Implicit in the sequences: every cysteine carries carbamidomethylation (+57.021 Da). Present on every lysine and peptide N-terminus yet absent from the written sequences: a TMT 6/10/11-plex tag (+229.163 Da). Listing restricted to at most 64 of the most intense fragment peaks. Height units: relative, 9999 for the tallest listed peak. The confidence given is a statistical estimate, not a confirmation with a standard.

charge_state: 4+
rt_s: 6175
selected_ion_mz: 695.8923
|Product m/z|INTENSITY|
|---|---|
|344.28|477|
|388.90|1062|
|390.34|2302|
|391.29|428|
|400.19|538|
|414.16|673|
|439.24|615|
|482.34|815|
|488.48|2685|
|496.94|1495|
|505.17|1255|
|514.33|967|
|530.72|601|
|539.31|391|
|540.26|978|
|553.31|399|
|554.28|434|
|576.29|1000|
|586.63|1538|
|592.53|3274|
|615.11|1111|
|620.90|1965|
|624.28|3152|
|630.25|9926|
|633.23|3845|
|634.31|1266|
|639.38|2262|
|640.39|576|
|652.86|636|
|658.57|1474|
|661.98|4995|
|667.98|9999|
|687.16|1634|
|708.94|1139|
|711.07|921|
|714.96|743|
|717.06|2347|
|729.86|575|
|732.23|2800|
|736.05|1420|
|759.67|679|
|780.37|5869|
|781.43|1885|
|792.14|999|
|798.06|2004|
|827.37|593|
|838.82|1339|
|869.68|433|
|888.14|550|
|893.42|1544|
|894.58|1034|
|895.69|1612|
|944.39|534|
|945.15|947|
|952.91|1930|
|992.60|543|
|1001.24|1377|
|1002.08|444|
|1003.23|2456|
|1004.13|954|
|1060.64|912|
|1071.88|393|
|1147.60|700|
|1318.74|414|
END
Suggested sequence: NPVVHTDIKPTNILFGADGASR
How sure: 0.99
Calculated monoisotopic mass: 2779.5387 Da
Precursor mass error: +0.5 ppm
Bond coverage: 15 of 21
Protein: non-specific serine/threonine protein kinase (PAPYR_9450, A0ABQ8U8A2)
Position in protein: 789-810
Organism: Paratrimastix pyriformis
Ions assigned:
m/z 390.34: y_4
m/z 505.17: y_5
m/z 576.29: y_6
m/z 633.23: y_7
m/z 780.37: y_8
m/z 893.42: y_9
m/z 1318.74: y_13
m/z 838.82: y_14++
m/z 952.91: y_16++
m/z 1003.23: y_17++
m/z 344.28: b_1
m/z 540.26: b_3
m/z 639.38: b_4
m/z 388.90: b_5++
m/z 439.24: b_6++
m/z 496.94: b_7++
m/z 732.23: b_9++
m/z 888.14: b_12++
m/z 592.53: b_12+++
m/z 630.25: b_13+++
m/z 1001.24: b_14++
m/z 667.98: b_14+++
m/z 717.06: b_15+++
m/z 736.05: b_16+++
m/z 798.06: b_18+++
m/z 391.29: y_4 iso1
m/z 634.31: y_7 iso1
m/z 640.39: b_4 iso1
m/z 781.43: y_8 iso1
m/z 894.58: y_9 iso1

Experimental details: Sample organism: Paratrimastix pyriformis. Sample conditions: material: cells; tmt channels: differential centrifugation subcellular fractions (LOPIT). Proteins were subjected to digestion with trypsin. Instrument = Orbitrap Fusion; fragmentation = CID. Fragments were measured at unit resolution, so match them within 0.5 m/z.